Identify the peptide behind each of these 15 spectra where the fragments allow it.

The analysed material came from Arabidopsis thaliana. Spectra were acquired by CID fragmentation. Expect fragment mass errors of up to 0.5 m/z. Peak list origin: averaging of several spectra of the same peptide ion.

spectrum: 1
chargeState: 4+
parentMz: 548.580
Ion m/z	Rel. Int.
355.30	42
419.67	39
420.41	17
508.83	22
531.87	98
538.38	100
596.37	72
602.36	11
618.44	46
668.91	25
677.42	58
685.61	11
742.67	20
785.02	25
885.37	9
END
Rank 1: (+304.21)-YQIEALPTFILFK(+304.21)
Certainty: uncertain, 60%
Explained peaks: 596.37 (b2); 677.42 (y9^2); 355.30 (b3^2); 668.91 (y9-NH3^2 or y9-H2O^2)

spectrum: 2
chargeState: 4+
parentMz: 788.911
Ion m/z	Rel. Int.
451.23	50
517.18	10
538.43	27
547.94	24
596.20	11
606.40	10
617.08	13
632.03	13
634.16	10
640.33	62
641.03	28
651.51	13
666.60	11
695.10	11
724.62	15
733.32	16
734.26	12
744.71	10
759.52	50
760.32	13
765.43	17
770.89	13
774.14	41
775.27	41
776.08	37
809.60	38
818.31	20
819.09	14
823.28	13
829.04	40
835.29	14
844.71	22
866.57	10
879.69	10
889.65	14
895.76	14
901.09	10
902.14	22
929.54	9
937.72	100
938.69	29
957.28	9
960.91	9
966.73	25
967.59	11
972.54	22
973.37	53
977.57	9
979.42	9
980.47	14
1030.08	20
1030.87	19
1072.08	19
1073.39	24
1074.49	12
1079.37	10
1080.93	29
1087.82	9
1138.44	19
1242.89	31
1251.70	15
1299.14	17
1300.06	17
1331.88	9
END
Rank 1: (+304.21)-STLNGTDTNAADVAFDYIEQALSK(+304.21)
Certainty: secure, 99%
Explained peaks: 937.72 (y14^2); 640.33 (b10^2); 973.37 (y15^2); 759.52 (y10^2 or b5-H2O); 451.23 (y1); 774.14 (b13-H2O^2); 809.60 (b14-H2O^2); 1242.89 (b21-H2O^2); 1080.93 (y17^2); 538.43 (y2); 902.14 (y13^2); 844.71 (y12^2); 1030.08 (y16^2); 818.31 (b14^2); 1138.44 (y18^2); 733.32 (b12^2); 1251.70 (b21^2 or a10); 651.51 (y3); 606.40 (b3); 1087.82 (b18^2); 979.42 (y6)

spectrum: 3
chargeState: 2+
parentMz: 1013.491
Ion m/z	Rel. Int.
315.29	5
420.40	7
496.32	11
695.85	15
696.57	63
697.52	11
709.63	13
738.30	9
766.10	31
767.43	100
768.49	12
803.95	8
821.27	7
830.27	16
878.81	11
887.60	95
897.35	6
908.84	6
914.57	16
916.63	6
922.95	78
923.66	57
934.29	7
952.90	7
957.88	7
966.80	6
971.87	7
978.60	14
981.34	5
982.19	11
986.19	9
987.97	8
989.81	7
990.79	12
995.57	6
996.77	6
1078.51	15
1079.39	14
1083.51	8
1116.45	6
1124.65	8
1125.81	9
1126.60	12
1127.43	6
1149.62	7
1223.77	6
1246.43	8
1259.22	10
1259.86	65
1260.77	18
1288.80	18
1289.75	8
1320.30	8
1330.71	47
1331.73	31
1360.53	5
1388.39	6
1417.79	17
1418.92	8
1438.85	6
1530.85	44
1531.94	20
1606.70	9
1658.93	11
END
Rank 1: (+304.21)-DYIAPNFYEIQDAY
Certainty: secure, 99%
Explained peaks: 767.43 (b4); 1259.86 (y10); 696.57 (b3); 1330.71 (y11); 1530.85 (b10); 1331.73 (y11 M+1); 1531.94 (b10 M+1); 1260.77 (y10 M+1); 1288.80 (b8); 1417.79 (b9); 978.60 (b6); 768.49 (b4 M+1); 697.52 (b3 M+1); 1658.93 (b11); 496.32 (y4); 1606.70 (y13); 1125.81 (b7); 738.30 (y6); 1289.75 (b8 M+1); 1418.92 (b9 M+1); 420.40 (b1)

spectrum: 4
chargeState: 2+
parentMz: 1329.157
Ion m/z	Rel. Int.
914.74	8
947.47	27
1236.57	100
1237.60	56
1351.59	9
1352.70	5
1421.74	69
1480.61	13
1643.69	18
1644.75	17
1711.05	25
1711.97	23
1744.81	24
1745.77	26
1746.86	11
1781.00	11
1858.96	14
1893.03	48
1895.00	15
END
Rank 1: (+304.21)-VGEPILTYEDFAASLPADEC(+57.02)R
Certainty: probable, 90%
Explained peaks: 1236.57 (y11); 1421.74 (b10); 1237.60 (y11 M+1); 1893.03 (b15-H2O); 947.47 (y8); 1745.77 (y15 M+1); 1711.05 (b13); 1744.81 (y15); 1711.97 (b13 M+1); 1643.69 (y14); 1644.75 (y14 M+1); 1480.61 (y13); 1351.59 (y12); 1352.70 (y12 M+1)

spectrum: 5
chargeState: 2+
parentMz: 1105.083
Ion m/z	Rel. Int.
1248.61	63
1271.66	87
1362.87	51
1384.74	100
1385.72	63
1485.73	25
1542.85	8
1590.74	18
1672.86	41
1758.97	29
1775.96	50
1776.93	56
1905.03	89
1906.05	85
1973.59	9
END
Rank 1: (+304.21)-EGQNDIFYITGESK(+304.21)
Certainty: secure, 99%
Explained peaks: 1384.74 (b9); 1271.66 (b8); 1248.61 (y8); 1385.72 (b9 M+1); 1776.93 (y13 M+1); 1775.96 (y13); 1758.97 (b13); 1485.73 (b10); 1590.74 (y11); 1542.85 (b11)

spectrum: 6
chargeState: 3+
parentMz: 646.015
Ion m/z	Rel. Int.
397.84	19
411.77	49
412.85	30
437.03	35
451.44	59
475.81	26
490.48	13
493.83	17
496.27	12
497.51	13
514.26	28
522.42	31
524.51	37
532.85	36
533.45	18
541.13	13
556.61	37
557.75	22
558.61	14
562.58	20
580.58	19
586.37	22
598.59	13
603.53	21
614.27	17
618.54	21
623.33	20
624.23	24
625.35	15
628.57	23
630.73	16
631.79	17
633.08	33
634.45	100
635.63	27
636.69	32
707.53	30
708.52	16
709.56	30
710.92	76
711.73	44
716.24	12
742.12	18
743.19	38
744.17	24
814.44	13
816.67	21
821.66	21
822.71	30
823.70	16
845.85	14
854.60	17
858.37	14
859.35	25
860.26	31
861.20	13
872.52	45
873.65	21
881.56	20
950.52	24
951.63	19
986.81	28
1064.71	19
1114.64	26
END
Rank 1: (+304.21)-EM(+15.99)QIQNPTAIMIAR
Certainty: probable, 90%
Explained peaks: 872.52 (y8 or b13-H2O^2); 437.03 (y8^2); 709.56 (b3); 822.71 (b4); 986.81 (y9); 1114.64 (y10); 950.52 (b5); 603.53 (y5); 881.56 (b13^2); 1064.71 (b6); 823.70 (b4 M+1); 490.48 (y4)

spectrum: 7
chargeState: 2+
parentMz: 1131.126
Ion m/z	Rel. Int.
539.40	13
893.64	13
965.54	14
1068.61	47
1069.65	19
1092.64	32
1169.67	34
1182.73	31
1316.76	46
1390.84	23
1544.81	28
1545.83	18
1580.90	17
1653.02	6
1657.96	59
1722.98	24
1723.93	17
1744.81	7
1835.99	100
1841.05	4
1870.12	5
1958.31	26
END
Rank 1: (+304.21)-ALDLVEFTGSVSQAIPGPR
Certainty: probable, 90%
Explained peaks: 1835.99 (b15); 1657.96 (y16); 1068.61 (y11); 1316.76 (y13); 1169.67 (y12); 1092.64 (b7); 1544.81 (y15); 1722.98 (b14); 1069.65 (y11 M+1); 1545.83 (y15 M+1); 1723.93 (b14 M+1); 539.40 (y5)

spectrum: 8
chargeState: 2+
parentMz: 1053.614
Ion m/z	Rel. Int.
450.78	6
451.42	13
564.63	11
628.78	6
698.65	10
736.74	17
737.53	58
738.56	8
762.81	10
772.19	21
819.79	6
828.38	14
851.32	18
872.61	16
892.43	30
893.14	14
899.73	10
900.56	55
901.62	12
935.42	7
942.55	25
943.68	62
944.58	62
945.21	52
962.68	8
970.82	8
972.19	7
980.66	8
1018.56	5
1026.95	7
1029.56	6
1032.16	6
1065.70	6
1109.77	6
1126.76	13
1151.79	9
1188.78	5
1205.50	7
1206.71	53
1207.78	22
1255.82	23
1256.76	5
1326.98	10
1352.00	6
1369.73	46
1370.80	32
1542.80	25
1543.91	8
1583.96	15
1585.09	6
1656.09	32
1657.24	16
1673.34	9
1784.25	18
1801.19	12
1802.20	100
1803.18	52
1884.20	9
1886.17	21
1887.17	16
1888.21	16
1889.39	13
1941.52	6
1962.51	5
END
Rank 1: (+304.21)-K(+304.21)YPEEASELK(+304.21)
Certainty: secure, 99%
Explained peaks: 737.53 (b1); 900.56 (b2); 1206.71 (y8); 1369.73 (y9); 1656.09 (b9); 1370.80 (y9 M+1); 1542.80 (b8); 1255.82 (b5); 1207.78 (y8 M+1); 772.19 (b8^2); 872.61 (a2); 1657.24 (b9 M+1); 828.38 (b9^2); 451.42 (y1); 1126.76 (b4); 901.62 (b2 M+1); 738.56 (b1 M+1); 1543.91 (b8 M+1); 980.66 (b3-NH3 or y6); 1256.76 (b5 M+1); 1188.78 (y8-H2O)

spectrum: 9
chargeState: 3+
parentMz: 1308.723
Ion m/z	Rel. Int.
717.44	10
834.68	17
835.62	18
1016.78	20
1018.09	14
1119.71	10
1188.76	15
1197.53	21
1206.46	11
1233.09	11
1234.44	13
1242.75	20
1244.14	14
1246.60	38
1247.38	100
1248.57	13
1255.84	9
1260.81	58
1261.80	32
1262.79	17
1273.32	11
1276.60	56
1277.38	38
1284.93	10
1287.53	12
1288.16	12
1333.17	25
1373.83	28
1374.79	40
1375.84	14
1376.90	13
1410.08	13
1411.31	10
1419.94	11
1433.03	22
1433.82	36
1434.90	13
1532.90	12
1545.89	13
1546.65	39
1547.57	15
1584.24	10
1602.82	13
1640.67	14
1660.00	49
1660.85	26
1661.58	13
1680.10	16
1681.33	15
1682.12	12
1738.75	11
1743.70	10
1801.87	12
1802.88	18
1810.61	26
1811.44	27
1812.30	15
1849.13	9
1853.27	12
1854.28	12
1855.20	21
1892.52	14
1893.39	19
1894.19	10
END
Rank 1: (+304.21)-C(+57.02)VPSLNLGDIPK(+304.21)EPTYVPTEVGDINGVK(+304.21)
Certainty: probable, 90%
Explained peaks: 1260.81 (b9); 1276.60 (y18^2); 1246.60 (b17^2); 1261.80 (b9 M+1); 1373.83 (b10); 1333.17 (y19^2); 1433.03 (y11); 1197.53 (b16^2); 1016.78 (b13^2); 1242.75 (b9-H2O); 834.68 (y5); 1545.89 (b23^2); 1602.82 (b24^2)

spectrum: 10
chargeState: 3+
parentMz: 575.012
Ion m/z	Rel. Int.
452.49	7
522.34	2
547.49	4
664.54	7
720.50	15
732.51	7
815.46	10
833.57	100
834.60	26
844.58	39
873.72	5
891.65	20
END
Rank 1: (+304.21)-LQSSIPEVNK(+304.21)
Certainty: uncertain, 45%
Runners-up: (+304.21)-LQSSLPEVNK(+304.21) [uncertain, 45%]
I/L variants: identical fragment masses.
Explained peaks for the first candidate: 833.57 (b5); 834.60 (b5 M+1); 720.50 (b4); 815.46 (b5-H2O); 664.54 (y3); 547.49 (y2-H2O)

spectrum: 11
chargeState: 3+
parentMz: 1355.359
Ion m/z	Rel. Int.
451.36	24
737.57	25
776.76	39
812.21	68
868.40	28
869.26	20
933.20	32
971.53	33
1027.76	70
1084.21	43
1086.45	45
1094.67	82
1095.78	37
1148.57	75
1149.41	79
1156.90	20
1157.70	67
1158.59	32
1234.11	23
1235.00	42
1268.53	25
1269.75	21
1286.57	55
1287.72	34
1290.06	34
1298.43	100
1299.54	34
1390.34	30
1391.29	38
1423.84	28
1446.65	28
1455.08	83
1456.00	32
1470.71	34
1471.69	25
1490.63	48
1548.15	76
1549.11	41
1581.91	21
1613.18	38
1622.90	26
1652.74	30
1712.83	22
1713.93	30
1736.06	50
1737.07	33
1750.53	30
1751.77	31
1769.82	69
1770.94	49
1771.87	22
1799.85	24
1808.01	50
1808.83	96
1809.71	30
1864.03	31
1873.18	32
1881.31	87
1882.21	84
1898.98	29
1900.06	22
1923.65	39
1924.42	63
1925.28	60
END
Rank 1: (+304.21)-K(+304.21)IEDSIEQ(+0.98)AIQ(+0.98)WLEGN(+0.98)QLAEADEFEDK(+304.21)
Certainty: outside chance, 35%
Runners-up: (+304.21)-K(+304.21)IEDSIEQAIQ(+0.98)WLEGN(+0.98)Q(+0.98)LAEADEFEDK(+304.21) [outside chance, 30%]; (+304.21)-K(+304.21)IEDSIEQ(+0.98)AIQ(+0.98)WLEGNQ(+0.98)LAEADEFEDK(+304.21) [outside chance, 20%]; (+304.21)-K(+304.21)IEDSIEQ(+0.98)AIQWLEGN(+0.98)Q(+0.98)LAEADEFEDK(+304.21) [outside chance, 15%]
The site of the modification is ambiguous.
Explained peaks for the first candidate: 1094.67 (b4); 1157.70 (y7); 1286.57 (y8); 1086.45 (y6); 1095.78 (b4 M+1); 1287.72 (y8 M+1); 1470.71 (y10); 971.53 (y5); 1158.59 (y7 M+1); 1713.93 (y12); 1423.84 (b7); 737.57 (b1); 1268.53 (y8-H2O); 1471.69 (y10 M+1); 451.36 (y1); 1234.11 (b16^2); 1581.91 (y11-NH3)

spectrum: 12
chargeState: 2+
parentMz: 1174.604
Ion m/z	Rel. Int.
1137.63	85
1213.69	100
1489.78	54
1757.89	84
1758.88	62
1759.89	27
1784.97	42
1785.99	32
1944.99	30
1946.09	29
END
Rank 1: (+304.21)-VC(+57.02)PSHVLDFQ(+0.98)PGDAFVVR
Certainty: uncertain, 60%
Explained peaks: 1757.89 (b13); 1758.88 (b13 M+1); 1784.97 (y16); 1785.99 (y16 M+1); 1944.99 (y17); 1946.09 (y17 M+1)

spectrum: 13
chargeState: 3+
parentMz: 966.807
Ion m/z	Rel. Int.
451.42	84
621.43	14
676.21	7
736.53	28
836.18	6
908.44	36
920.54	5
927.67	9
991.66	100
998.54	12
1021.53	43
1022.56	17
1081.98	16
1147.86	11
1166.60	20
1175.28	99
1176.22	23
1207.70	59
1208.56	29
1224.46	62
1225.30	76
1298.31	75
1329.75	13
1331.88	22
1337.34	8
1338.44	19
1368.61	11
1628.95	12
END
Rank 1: (+304.21)-SADGSWLWC(+57.02)TTDDTVYDAVK(+304.21)
Certainty: probable, 90%
Explained peaks: 991.66 (b15-H2O^2); 1175.28 (b18^2); 451.42 (y1); 1224.46 (b19^2); 1207.70 (b8); 1021.53 (b7); 908.44 (b6); 1208.56 (b8 M+1); 736.53 (y4); 1022.56 (b7 M+1); 1081.98 (b16^2); 621.43 (y3); 1329.75 (y9); 998.54 (y6)

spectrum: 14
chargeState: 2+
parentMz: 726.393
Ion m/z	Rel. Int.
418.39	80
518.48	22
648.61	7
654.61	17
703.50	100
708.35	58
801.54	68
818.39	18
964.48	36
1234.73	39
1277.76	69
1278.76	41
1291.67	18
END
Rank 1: (+304.21)-GDPGIAALYDR
Certainty: uncertain, 60%
Explained peaks: 1277.76 (b10); 708.35 (y6); 1278.76 (b10 M+1)

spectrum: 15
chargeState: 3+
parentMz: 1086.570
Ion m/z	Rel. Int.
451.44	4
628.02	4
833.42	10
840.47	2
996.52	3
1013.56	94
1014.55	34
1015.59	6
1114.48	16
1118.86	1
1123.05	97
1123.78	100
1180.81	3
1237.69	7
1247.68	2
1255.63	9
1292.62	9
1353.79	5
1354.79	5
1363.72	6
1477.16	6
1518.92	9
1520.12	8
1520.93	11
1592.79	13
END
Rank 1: (+304.21)-MVNATLMNIADNPTNVQLPGMYNK(+304.21)
Certainty: probable, 90%
Explained peaks: 1123.05 (b18^2); 1013.56 (y6); 1014.55 (y6 M+1); 1114.48 (b18-H2O^2 or b18-NH3^2); 1592.79 (b12); 833.42 (y12^2); 1292.62 (b9); 1237.69 (y8-NH3); 1363.72 (b10); 1353.79 (y9); 1354.79 (y9 M+1); 628.02 (y8^2); 451.44 (y1); 996.52 (y6-NH3)